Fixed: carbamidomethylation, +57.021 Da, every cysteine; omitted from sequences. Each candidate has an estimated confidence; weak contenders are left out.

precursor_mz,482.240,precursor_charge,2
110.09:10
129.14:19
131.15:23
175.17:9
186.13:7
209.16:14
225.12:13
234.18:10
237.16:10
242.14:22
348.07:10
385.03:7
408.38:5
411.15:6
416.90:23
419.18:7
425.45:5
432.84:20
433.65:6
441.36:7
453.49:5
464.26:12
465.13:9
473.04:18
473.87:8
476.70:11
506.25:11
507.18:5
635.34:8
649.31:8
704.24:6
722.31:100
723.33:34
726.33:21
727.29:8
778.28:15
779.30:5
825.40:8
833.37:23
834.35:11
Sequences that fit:
1) LQSESASGGK (99%)
Modified residues: none; Formula: C38H66N12O17; Theoretical neutral mass: 962.4669 Da
Fragment ions: {"y1-H2O+": 129.14, "y2-H2O+": 186.13, "b2-NH3+": 225.12, "b2+": 242.14, "y4+": 348.07, "y9-H2O++": 416.90, "y5+": 419.18, "b4-NH3+": 441.36, "p-H2O++": 473.04, "y6+": 506.25, "y7+": 635.34, "y8-H2O+": 704.24, "y8+": 722.31, "y8+ M+1": 723.33, "y9-NH3+": 833.37, "y9-NH3+ M+1": 834.35}

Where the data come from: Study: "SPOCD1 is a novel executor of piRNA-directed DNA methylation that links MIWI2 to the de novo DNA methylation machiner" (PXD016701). The sample derives from Mus musculus. The study asks how the piRNA-guided protein MIWI2 directs de novo DNA methylation of young transposable elements in male foetal germ cells. Anti-HA affinity purifications from foetal testes of mice carrying HA-tagged SPOCD1 were compared with the same purification from wild-type testes to find SPOCD1-associated proteins, with lysates treated with benzonase. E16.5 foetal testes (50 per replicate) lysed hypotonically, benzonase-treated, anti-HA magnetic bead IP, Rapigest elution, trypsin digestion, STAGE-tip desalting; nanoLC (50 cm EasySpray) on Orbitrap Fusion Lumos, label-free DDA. Sample details: material: foetal testis; time: embryonic day 16.5; genotype: wild type; treatment: benzonase; extract: anti-HA immunoprecipitation. Proteins were proteolysed with trypsin. MS/MS on Orbitrap Fusion Lumos, fragmentation by HCD. Fragment m/z values are accurate only to about 0.5.